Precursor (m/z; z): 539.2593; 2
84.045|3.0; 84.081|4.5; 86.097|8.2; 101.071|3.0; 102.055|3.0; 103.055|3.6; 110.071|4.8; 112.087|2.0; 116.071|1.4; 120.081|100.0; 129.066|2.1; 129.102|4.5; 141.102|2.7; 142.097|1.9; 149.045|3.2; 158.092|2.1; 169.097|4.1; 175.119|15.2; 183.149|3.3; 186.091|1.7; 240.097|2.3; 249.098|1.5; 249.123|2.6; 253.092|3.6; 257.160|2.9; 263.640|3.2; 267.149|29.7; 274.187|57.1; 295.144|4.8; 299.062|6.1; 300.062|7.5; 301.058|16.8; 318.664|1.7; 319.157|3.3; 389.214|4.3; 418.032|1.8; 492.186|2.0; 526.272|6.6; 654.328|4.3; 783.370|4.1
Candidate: FFEQHDVR, probability 99%
PTMs: none | Bond coverage: 6 of 7 | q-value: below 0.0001 | From protein: Dihydrolipoyllysine-residue succinyltransferase component of 2-oxoglutarate dehydrogenase complex (sucB, A0A0B6AH74) | Location: 249-256 | Protein's organism: Priestia megaterium | Order taken from the database: none
Matched peaks: imm. F at 120.081; y2 at 274.187; a2 at 267.149; y1 at 175.119; y4 at 526.272; imm. H at 110.071; b2 at 295.144; y3 at 389.214; y5 at 654.328; y6 at 783.370; internal HD at 253.092; y5-NH3 2+ at 319.157; y4 2+ at 263.640; imm. E-H2O at 84.045; imm. E at 102.055; imm. Q at 101.071; y2-NH3 at 257.160; y1-NH3 at 158.092; imm. R-NH3 at 112.087; y5-H2O 2+ at 318.664

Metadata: Sample origin: Priestia megaterium NBRC 15308 = ATCC 14581. The sample: strain: NBRC 15308 (ATCC 14581). The peptides result from digestion with trypsin. These spectra were measured on Q Exactive.